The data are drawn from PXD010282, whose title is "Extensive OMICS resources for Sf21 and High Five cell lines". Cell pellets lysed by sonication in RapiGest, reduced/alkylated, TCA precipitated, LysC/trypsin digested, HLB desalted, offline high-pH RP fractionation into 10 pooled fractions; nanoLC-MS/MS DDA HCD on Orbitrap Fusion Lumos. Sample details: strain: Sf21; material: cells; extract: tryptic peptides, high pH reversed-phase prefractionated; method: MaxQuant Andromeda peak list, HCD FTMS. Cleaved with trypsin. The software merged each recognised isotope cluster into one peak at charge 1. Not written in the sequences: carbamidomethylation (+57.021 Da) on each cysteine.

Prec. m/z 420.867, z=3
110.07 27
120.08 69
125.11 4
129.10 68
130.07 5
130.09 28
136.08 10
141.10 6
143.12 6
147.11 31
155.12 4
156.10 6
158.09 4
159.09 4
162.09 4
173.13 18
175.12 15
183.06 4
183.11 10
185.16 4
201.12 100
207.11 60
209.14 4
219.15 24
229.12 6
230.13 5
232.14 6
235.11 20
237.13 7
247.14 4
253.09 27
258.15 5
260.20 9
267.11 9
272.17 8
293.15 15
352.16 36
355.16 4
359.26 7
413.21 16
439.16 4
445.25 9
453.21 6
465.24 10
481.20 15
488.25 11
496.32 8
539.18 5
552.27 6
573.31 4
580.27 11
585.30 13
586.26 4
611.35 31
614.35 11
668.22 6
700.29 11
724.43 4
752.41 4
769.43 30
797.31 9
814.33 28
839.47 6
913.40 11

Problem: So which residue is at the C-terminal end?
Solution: K, lysine.

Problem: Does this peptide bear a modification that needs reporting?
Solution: No.

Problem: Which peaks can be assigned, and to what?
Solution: 147.11 -> y1 +K; 413.21 -> y3 +HE; 207.11 -> y3(2+); 700.29 -> y6 +DGD; 814.33 -> y7 +N; 913.40 -> y8 +V; 201.12 -> b2 +LS; 129.10 -> y1-H2O; 130.09 -> y1-NH3; 258.15 -> y2-H2O; 797.31 -> y7-NH3; 183.11 -> b2-H2O; 173.13 -> a2; 219.15 -> int. FV-CO; 235.11 -> int. SF; 247.14 -> int. FV; 253.09 -> int. DH; 267.11 -> int. HE; 439.16 -> int. GDHE; 110.07 -> H immonium; 120.08 -> F immonium

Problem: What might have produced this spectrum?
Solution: LSFVNDGDHEK, confident, 99%

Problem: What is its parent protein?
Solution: SFRICE_011331 (SFRICE_011331, A0A2H1WQ29, Spodoptera frugiperda), residues 497 to 507; the same sequence is also encoded elsewhere (other genes: 1).

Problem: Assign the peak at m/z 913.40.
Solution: Identity of m/z 913.40: y8 - the last 8 residues (VNDGDHEK), charge 1+.

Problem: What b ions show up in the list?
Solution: b2.